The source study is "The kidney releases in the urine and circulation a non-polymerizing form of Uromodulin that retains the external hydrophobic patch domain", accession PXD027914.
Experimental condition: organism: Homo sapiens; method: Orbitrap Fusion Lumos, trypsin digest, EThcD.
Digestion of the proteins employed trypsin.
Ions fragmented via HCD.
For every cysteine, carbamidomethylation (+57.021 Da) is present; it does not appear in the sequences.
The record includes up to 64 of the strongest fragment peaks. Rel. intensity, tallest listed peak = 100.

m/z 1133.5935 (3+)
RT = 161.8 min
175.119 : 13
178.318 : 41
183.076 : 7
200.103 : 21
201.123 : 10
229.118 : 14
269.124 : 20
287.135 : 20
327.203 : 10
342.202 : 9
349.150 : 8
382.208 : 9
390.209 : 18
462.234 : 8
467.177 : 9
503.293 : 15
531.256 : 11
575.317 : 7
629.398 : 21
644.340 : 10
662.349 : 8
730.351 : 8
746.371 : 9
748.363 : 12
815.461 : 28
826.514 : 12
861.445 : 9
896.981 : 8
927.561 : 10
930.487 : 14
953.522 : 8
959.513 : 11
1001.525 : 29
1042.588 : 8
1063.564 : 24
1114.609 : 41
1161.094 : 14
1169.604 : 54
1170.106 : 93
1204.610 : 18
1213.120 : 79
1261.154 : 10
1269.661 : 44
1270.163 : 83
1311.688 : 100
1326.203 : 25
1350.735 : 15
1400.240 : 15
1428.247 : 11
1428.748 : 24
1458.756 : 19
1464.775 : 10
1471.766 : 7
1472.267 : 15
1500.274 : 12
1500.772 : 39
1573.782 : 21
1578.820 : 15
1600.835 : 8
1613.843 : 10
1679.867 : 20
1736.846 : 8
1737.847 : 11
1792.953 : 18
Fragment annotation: {"175.12": "y1 +R", "629.40": "y5", "815.46": "y7 +AD", "930.49": "y8 +D", "1001.53": "y9 +A", "1114.61": "y10 +I", "1350.74": "y12 +HV", "1464.78": "y13 +N", "1578.82": "y14 +N", "1679.87": "y15 +T", "1792.95": "y16 +L", "896.98": "y16++", "953.52": "y17++ +I", "1063.56": "y19++ +GY", "1169.60": "y21++ +PD", "1213.12": "y22++ +S", "1269.66": "y23++ +I", "1326.20": "y24++ +I", "1428.25": "y26++ +GF", "1471.77": "y27++ +S", "1500.27": "y28++ +G", "200.10": "b2 +AQ", "287.14": "b3 +S", "748.36": "b8", "861.45": "b9 +I", "1161.09": "y21-NH3++", "1204.61": "y22-NH3++", "1261.15": "y23-NH3++", "183.08": "b2-NH3", "269.12": "b3-H2O", "382.21": "b4-H2O", "730.35": "b8-H2O", "201.12": "int(SL)", "349.15": "int(GSGF)", "1170.11": "y21++ isotope", "1270.16": "y23++ isotope", "1428.75": "y26++ isotope", "1472.27": "y27++ isotope", "1500.77": "y28++ isotope"}
Assignment: AQSLGSGFIISPDGYILTNNHVIADADEILVR
Conf.: 75%
Lower-ranked matches: AQSLGSGFIISPDGYILTNNHVIADADEIIVR - 20%
Neutral mass: 3397.759 Da